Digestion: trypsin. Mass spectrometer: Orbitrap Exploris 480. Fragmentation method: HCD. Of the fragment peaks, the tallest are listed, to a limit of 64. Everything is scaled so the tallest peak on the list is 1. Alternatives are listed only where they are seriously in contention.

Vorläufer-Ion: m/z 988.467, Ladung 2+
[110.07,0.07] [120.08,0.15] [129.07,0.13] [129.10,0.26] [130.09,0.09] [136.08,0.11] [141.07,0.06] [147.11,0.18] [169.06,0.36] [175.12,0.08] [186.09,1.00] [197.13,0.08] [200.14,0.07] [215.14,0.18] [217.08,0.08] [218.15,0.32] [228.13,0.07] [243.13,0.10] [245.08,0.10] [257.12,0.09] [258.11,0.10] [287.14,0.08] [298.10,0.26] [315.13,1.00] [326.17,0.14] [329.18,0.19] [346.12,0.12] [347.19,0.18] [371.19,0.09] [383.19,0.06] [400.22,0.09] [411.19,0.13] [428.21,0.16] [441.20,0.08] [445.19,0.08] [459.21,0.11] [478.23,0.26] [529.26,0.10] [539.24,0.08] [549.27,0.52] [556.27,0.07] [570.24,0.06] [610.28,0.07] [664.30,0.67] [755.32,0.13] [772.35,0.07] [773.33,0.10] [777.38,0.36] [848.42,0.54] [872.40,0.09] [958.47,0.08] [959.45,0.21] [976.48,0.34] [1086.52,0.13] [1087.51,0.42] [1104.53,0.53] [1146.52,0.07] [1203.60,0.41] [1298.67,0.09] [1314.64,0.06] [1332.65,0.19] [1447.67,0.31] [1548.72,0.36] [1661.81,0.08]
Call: GQELTDEVQQAIDAMEAK
Reliability: 0.99
Modified residues: none
Calculated monoisotopic mass: 1974.9204 Da
Explained intensity: 89%
Measured neutral mass: 1974.919 Da
Specificity: one end was not made by the enzyme
Order taken from the database: G1-Q2
Matched peaks:
[110.07,0.07][n/a] [120.08,0.15][n/a] [129.07,0.13][n/a] [129.10,0.26][y1-H2O] [130.09,0.09][y1-NH3] [136.08,0.11][n/a] [141.07,0.06][n/a] [147.11,0.18][y1] [169.06,0.36][b2-NH3] [175.12,0.08][n/a] [186.09,1.00][b2] [197.13,0.08][int LT-H2O] [200.14,0.07][y2-H2O] [215.14,0.18][int LT] [217.08,0.08][int TD] [218.15,0.32][y2] [228.13,0.07][int VQ] [243.13,0.10][int EL] [245.08,0.10][int DE] [257.12,0.09][int QQ] [258.11,0.10][int QE] [287.14,0.08][a3] [298.10,0.26][b3-NH3] [315.13,1.00][b3] [326.17,0.14][n/a] [329.18,0.19][y3-H2O] [346.12,0.12][int TDE] [347.19,0.18][y3] [371.19,0.09][int QEL] [383.19,0.06][n/a] [400.22,0.09][a4] [411.19,0.13][b4-NH3] [428.21,0.16][b4] [441.20,0.08][n/a] [445.19,0.08][int TDEV] [459.21,0.11][int ELTD] [478.23,0.26][y4] [529.26,0.10][b5] [539.24,0.08][n/a] [549.27,0.52][y5] [556.27,0.07][n/a] [570.24,0.06][n/a] [610.28,0.07][n/a] [664.30,0.67][y6] [755.32,0.13][b7-H2O] [772.35,0.07][n/a] [773.33,0.10][b7] [777.38,0.36][y7] [848.42,0.54][y8] [872.40,0.09][b8] [958.47,0.08][y9-H2O] [959.45,0.21][y9-NH3] [976.48,0.34][y9] [1086.52,0.13][y10-H2O] [1087.51,0.42][y10-NH3] [1104.53,0.53][y10] [1146.52,0.07][n/a] [1203.60,0.41][y11] [1298.67,0.09][n/a] [1314.64,0.06][y12-H2O] [1332.65,0.19][y12] [1447.67,0.31][y13] [1548.72,0.36][y14] [1661.81,0.08][y15]